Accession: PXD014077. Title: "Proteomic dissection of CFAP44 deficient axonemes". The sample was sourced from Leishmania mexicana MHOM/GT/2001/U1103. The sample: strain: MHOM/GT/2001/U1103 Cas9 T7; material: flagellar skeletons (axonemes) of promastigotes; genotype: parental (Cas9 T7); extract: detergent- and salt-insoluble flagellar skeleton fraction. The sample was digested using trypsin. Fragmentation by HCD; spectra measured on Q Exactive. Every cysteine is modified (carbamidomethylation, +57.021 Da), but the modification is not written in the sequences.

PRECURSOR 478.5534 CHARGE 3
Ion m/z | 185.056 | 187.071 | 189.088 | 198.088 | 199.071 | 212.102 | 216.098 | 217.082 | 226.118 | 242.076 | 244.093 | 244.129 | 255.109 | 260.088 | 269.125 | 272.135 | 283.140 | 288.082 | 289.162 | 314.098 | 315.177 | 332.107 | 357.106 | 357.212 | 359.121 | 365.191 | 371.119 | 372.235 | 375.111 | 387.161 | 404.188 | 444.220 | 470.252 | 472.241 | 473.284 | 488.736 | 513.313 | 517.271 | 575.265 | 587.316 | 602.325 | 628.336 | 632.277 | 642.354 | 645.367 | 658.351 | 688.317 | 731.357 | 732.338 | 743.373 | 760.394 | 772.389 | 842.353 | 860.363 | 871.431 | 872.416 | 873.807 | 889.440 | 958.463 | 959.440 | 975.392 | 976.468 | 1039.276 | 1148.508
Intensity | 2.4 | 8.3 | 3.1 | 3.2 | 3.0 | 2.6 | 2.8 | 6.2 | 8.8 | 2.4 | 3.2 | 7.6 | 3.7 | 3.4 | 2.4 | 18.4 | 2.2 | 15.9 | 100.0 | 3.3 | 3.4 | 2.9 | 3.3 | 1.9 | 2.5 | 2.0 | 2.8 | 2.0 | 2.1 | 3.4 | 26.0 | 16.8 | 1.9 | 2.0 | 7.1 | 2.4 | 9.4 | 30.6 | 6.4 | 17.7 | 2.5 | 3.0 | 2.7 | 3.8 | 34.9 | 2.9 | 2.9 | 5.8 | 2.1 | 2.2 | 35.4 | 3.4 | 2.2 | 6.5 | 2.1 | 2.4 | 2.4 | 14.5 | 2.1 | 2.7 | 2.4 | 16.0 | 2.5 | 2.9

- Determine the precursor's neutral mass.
  1432.638 Da, calculated as (m/z − 1.00728) × 3.

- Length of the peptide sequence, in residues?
  A total of 13 residues.

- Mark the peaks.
  289.162 -> y2+ +NR, 404.188 -> y3+ +D, 517.271 -> y4+ +I, 645.367 -> y5+ +K, 760.394 -> y6+ +D, 889.440 -> y7+ +E, 976.468 -> y8+ +S, 488.736 -> y8++, 1148.508 -> y10+ +GD, 632.277 -> y11++ +D, 272.135 -> y2-NH3+, 387.161 -> y3-NH3+, 628.336 -> y5-NH3+, 743.373 -> y6-NH3+, 871.431 -> y7-H2O+, 872.416 -> y7-NH3+, 958.463 -> y8-H2O+, 959.440 -> y8-NH3+, 187.071 -> internal AD, 189.088 -> internal SE-CO, 199.071 -> internal SE-H2O, 217.082 -> internal SE, 242.076 -> internal GDS-H2O, 244.093 -> internal ADG, 244.129 -> internal DK, 260.088 -> internal GDS, 288.082 -> internal DGD, 314.098 -> internal DSE-H2O, 332.107 -> internal DSE, 357.212 -> internal DKI, 359.121 -> internal ADGD, 472.241 -> internal DKID

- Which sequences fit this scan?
  VADGDSEDKIDNR (very high)

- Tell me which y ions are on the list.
  y2, y3, y4, y5, y6, y7, y8, y10 and y11.